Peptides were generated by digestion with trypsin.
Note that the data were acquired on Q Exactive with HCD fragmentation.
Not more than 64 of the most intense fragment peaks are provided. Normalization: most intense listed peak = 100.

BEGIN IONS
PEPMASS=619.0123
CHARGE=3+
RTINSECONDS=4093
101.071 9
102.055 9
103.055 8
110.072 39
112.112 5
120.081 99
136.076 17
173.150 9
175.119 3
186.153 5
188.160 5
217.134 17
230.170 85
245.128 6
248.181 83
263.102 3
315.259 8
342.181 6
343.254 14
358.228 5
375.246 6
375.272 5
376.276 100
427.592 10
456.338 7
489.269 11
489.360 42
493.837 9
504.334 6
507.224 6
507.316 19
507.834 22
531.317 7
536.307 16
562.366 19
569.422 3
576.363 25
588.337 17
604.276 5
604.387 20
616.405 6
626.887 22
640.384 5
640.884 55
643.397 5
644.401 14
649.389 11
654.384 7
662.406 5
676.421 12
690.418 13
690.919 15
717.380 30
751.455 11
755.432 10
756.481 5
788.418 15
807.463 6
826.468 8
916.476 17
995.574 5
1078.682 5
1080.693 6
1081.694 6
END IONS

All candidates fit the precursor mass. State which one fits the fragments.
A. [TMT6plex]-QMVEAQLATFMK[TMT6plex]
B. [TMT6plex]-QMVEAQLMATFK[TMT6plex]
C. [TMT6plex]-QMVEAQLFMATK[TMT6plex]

Answer: A
Matched b and y ions per candidate: 11 for A, 8 for B and 8 for C.

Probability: 0.99
Assignments: y1 = 376.276, imm. F = 120.081, intact tag = 230.170, b4 = 717.380, y2 = 507.316, b6 = 916.476, b3 = 588.337, b5 = 788.418, b2 = 489.269, y4 = 755.432, imm. Q = 101.071, imm. E = 102.055, y5 = 826.468, y3 = 654.384, b1 = 358.228